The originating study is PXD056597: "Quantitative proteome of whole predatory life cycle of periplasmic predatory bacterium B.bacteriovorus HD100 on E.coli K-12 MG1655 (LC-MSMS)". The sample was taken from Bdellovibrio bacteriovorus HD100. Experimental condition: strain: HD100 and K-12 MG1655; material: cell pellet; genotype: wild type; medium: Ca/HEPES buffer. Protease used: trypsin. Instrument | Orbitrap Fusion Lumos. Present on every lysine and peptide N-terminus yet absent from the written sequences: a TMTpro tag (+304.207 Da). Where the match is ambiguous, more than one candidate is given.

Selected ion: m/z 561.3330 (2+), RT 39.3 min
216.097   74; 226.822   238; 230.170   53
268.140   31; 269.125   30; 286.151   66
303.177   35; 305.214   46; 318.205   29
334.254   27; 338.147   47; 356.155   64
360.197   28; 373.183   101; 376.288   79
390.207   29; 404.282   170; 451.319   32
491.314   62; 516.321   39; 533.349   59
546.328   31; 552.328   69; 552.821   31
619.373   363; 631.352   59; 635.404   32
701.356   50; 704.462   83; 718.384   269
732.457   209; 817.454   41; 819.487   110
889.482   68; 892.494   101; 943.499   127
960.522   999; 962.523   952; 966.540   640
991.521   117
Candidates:
1. VSAGLSQR, 0.98
Elemental formula: C41[13C]7H85N13[15N]2O15
Calculated mass: 1120.6525 Da
Error: -0.9 ppm
Share of listed intensity explained: 33%
Source protein: HTH cro/C1-type domain-containing protein (Bd2497, Q6MKA9)
Residues: 16-23
Precursor neutral mass: 1120.651 Da
Order not shown by the fragments: A3-G4, Q7-R8
Peaks accounted for: 216.097 [int. SAG], 286.151 [y2-NH3], 303.177 [y2], 305.214 [tag ion], 373.183 [y3-NH3], 376.288 [a1], 390.207 [y3], 404.282 [b1], 491.314 [b2], 552.328 [parent-H2O 2+], 552.821 [parent-NH3 2+], 619.373 [b4], 631.352 [y6], 701.356 [y7-NH3], 704.462 [a5], 718.384 [y7], 732.457 [b5], 819.487 [b6]